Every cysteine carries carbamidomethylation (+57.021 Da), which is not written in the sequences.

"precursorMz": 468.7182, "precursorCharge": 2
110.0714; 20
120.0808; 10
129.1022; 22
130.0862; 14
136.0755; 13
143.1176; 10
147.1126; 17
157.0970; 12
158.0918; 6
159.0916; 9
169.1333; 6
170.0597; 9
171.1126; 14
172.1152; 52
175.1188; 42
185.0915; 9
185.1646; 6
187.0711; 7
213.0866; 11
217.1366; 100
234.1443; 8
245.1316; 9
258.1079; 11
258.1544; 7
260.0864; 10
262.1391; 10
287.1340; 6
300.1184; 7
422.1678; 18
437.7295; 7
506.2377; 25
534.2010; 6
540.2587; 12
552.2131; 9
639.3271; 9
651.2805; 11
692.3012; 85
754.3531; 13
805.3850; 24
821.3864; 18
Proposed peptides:
- MLGEAMER [very strong, 98%]
Precursor error: +1.5 ppm | Explained intensity: 49% | Neutral mass: 935.422 Da | Termini: one end was not made by the enzyme
Assignments: 175.1188 (y1) | 506.2377 (y4) | 692.3012 (y6) | 805.3850 (y7) | 245.1316 (b2) | 158.0918 (y1-NH3) | 287.1340 (y2-NH3) | 217.1366 (a2) | 143.1176 (internal LG-CO) | 171.1126 (internal LG) | 187.0711 (internal GE) | 258.1079 (internal GEA)

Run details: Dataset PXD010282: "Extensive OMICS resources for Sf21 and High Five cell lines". Species in the dataset: Spodoptera frugiperda and Trichoplusia ni. Experimental condition: strain: Sf21; material: cells; extract: tryptic peptides, high pH reversed-phase prefractionated; method: MaxQuant Andromeda peak list, HCD FTMS. Digestion of the proteins employed trypsin. Where isotope peaks gave a fragment's charge, it was converted to its singly charged m/z.